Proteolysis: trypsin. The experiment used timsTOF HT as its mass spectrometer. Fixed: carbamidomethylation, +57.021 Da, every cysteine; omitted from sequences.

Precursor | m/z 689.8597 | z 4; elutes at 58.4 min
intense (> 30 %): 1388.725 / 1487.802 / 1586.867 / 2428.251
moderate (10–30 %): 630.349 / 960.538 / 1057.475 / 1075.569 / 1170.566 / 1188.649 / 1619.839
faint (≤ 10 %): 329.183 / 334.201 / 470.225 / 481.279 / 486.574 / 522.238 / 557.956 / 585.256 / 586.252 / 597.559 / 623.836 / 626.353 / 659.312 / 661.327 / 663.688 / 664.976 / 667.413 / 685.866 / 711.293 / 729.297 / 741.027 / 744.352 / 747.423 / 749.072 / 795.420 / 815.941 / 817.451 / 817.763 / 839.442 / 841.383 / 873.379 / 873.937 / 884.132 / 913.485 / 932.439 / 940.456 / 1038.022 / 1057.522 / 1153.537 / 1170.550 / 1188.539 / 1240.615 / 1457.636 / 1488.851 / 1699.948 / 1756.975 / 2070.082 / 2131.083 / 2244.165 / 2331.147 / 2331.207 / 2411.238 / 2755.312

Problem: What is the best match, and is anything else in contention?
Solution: TNIPSLGDDSGLVVEALDGRPGIFSAR
P(correct): 99%

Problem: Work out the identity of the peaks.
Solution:
* 329.183 = b3
* 470.225 = internal-PSLGD
* 585.256 = internal-PSLGDD
* 626.353 = b6
* 630.349 = y12²⁺
* 685.866 = y13-H2O²⁺
* 747.423 = y7
* 960.538 = y9
* 1057.475 = b11
* 1057.522 = y21-NH3²⁺
* 1075.569 = y10
* 1153.537 = b12-NH3
* 1170.566 = b12
* 1188.649 = y11
* 1388.725 = y13
* 1487.802 = y14
* 1586.867 = y15
* 1699.948 = y16
* 1756.975 = y17
* 2131.083 = y21
* 2244.165 = y22
* 2331.207 = y23
* 2411.238 = y24-NH3
* 2428.251 = y24

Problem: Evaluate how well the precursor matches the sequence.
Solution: Calculated m/z: 689.8608; error: -1.6 ppm.

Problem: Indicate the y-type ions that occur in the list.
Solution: y7, y9, y10, y11, y12, y13, y14, y15, y16, y17, y21, y22, y23 and y24.

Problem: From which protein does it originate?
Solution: dITP/XTP pyrophosphatase (rdgB, A0A3M7L966), residues 62 to 88.